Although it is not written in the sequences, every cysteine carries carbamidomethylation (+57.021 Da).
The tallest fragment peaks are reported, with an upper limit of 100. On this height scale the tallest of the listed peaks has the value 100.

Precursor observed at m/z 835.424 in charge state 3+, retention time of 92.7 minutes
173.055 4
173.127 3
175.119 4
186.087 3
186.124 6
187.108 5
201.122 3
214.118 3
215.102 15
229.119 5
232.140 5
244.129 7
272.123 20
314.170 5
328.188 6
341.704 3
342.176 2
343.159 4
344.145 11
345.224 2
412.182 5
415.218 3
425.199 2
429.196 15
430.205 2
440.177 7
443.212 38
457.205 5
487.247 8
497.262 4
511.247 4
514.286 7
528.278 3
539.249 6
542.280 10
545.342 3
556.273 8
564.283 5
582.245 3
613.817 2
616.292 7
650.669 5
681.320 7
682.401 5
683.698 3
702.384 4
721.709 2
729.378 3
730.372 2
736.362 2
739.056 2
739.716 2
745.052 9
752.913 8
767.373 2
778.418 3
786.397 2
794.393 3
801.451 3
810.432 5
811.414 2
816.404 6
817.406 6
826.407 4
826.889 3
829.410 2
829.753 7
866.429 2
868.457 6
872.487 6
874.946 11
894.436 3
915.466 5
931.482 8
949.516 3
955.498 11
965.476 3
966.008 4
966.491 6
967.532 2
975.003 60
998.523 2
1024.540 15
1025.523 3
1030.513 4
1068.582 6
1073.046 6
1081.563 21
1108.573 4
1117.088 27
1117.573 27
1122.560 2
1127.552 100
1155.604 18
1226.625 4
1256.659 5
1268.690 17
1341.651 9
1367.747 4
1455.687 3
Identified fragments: 175.119: y1 +R | 232.140: y2 +G | 345.224: y3 +I | 545.342: y5 +SI | 682.401: y6 +H | 341.704: y6++ | 868.457: y8 +GE | 955.498: y9 +S | 1068.582: y10 +L | 1155.604: y11 +S | 1268.690: y12 +I | 1367.747: y13 +V | 752.913: y14++ +H | 810.432: y15++ +D | 874.946: y16++ +E | 931.482: y17++ +I | 975.003: y18++ +S | 1024.540: y19++ +V | 1081.563: y20++ +N | 1117.088: y21++ +A | 745.052: y21+++ | 173.055: b2 +DG | 272.123: b3 +V | 343.159: b4 +A | 457.205: b5 +N | 556.273: b6 +V | 866.429: y16-NH3++ | 966.008: y18-H2O++ | 966.491: y18-NH3++ | 1073.046: y20-NH3++ | 1108.573: y21-NH3++ | 440.177: b5-NH3 | 539.249: b6-NH3 | 244.129: a3 | 528.278: a6 | 829.410: precursor-H2O+++ | 829.753: precursor-NH3+++ | 173.127: internal-SI-CO | 186.087: internal-AN | 186.124: internal-NV-CO | 187.108: internal-VS | 201.122: internal-SI | 214.118: internal-NV | 342.176: internal-GVAN
Best hit: DGVANVSIEDHVISLSGEHSIIGR, 99%
Chemical formula: C106H174N32O38; Protein match: Superoxide dismutase [Cu-Zn] (Sod1, A0A8C2MAH9); Position in protein: 93-116; Neutral mass: 2503.250 Da; Order not fixed by the main ion series: D1-G2, G17-E18, S20-I21

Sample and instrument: Organism: Cricetulus griseus. Experimental condition: strain: CHO-K1 (monoclonal antibody producing); material: cells; medium: SFM-II; treatment: temperature shift to 31 °C. Enzyme used for proteolysis: trypsin. Instrument used: Orbitrap Eclipse. Fragmentation used: HCD.